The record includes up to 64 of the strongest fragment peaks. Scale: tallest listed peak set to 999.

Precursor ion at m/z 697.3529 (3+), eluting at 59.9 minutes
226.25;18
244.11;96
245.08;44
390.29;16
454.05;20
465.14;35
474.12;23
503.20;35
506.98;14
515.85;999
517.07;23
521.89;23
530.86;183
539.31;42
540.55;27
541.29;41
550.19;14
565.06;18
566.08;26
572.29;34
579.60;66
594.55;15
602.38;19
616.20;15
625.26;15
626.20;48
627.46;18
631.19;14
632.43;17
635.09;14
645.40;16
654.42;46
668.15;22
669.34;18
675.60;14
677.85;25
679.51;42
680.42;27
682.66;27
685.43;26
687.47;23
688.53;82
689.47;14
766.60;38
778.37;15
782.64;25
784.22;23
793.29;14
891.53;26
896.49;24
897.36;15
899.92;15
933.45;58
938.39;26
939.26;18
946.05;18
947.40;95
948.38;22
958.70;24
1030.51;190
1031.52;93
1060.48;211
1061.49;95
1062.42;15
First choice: RYETFSYLPPFSAEQVR
Est. probability: 99%
Next best: n/a
Modified residues: none
Chemical formula: C97H140N24O28
Theoretical neutral mass: 2089.0269 Da
Bond coverage: 4 of 16
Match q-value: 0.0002
Organism: Acidithiobacillus caldus
Interpreted peaks: y(9)^2+ (515.85); b(8)^2+ (530.86); y(10)^2+ (572.29); y(12)-H2O^2+ (688.53); b(6) (784.22); y(8) (933.45); b(7) (947.40); b(7) iso1 (948.38); y(9) (1030.51); y(9) iso1 (1031.52); b(8) (1060.48); b(8) iso1 (1061.49)

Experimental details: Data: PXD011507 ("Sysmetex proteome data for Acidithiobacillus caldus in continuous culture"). The sample comes from Acidithiobacillus caldus. Conditions of this sample: strain: DSM 8584; genome: GCF_000175575.2; setting: axenic continuous culture, 38 °C; medium: Mackintosh basal salt medium with 5 mM potassium tetrathionate, pH 2.0. Digested with trypsin. The instrument in this experiment was LTQ Orbitrap Elite; ions were fragmented by CID. Fragment masses are of low resolution, good to about 0.5 m/z.